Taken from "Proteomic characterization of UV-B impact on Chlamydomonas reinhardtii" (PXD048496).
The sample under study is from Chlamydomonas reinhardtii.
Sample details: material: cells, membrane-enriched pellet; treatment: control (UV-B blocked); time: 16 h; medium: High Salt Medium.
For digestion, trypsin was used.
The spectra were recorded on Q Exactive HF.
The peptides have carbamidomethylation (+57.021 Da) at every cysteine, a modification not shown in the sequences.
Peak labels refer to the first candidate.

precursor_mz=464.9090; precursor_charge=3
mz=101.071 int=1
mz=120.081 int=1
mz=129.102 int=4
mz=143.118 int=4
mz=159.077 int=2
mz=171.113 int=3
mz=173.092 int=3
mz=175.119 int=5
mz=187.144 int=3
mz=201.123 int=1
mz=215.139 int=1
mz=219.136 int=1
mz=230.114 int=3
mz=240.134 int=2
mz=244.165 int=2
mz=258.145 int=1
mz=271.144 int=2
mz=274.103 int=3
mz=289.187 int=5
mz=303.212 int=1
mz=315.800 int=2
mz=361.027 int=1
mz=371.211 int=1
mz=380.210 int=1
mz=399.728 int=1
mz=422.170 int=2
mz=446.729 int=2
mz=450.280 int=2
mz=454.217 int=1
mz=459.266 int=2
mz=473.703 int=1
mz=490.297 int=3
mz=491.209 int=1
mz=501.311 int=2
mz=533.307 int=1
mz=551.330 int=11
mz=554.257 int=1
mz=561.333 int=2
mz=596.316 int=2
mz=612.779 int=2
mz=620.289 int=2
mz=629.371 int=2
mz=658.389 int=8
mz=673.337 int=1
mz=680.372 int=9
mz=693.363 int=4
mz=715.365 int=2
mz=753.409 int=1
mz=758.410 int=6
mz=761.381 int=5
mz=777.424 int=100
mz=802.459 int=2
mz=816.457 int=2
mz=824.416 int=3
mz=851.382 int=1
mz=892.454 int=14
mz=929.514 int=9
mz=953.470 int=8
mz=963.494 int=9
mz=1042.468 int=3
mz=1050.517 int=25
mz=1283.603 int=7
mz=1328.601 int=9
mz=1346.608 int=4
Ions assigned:
ion	m/z
y_1 +R	175.119
y_2 +K	303.212
y_3 +F	450.280
y_4 +T	551.330
y_5 +E	680.372
y_6 +P	777.424
y_7 +D	892.454
y_7++	446.729
y_8 +A	963.494
y_9 +S	1050.517
b_2 +TA	173.092
b_3 +G	230.114
y_6-H2O++	380.210
internal GL-CO	143.118
internal SA	159.077
internal GL	171.113
internal LS	201.123
internal GLS-H2O	240.134
internal GLS	258.145
internal SAD	274.103
immonium F	120.081
Rank 1: TAGLSADPETFKR (confidence 0.99)
Precursor error: +0.5 ppm; Intensity explained: 62%; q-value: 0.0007; Precursor neutral mass: 1391.705 Da; Residues the ladder does not order: T1-A2